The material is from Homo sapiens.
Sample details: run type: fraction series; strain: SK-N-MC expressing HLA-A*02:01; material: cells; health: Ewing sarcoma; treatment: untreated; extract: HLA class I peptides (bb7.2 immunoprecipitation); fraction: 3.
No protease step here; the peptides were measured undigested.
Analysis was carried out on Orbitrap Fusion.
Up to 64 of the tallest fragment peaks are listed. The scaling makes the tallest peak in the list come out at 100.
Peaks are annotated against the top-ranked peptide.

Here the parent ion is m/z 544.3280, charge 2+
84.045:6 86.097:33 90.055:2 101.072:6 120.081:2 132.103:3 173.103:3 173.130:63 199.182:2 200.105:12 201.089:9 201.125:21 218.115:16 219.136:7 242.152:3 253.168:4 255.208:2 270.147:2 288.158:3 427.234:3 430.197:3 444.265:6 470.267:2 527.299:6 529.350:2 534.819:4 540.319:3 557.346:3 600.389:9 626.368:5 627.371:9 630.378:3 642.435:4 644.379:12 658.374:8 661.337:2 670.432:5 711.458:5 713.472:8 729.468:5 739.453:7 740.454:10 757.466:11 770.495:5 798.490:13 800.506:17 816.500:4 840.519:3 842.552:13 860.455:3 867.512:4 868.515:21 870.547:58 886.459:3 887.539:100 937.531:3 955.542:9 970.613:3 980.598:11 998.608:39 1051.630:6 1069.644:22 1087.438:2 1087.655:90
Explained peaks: y1 at 90.055; y2 at 218.115; y5 at 600.389; y6 at 713.472; y7 at 800.506; y8 at 887.539; b2 at 201.125; b3 at 288.158; b6 at 644.379; b7 at 757.466; b8 at 870.547; b9 at 998.608; y2-H2O at 200.105; y2-NH3 at 201.089; b3-H2O at 270.147; b5-H2O at 470.267; b6-H2O at 626.368; b7-H2O at 739.453; b9-H2O at 980.598; a2 at 173.130; a7 at 729.468; a8 at 842.552; a9 at 970.613; prec at 1087.655; int. IQ at 242.152; immonium Q-NH3 at 84.045; immonium L/I at 86.097; immonium Q at 101.072
Candidates, best first:
1. SLSSIRLIQA (0.99)
Mass error: +1.6 ppm | Matched intensity: 74% | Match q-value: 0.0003 | Measured neutral mass: 1086.641 Da | Order not shown by the fragments: S1-L2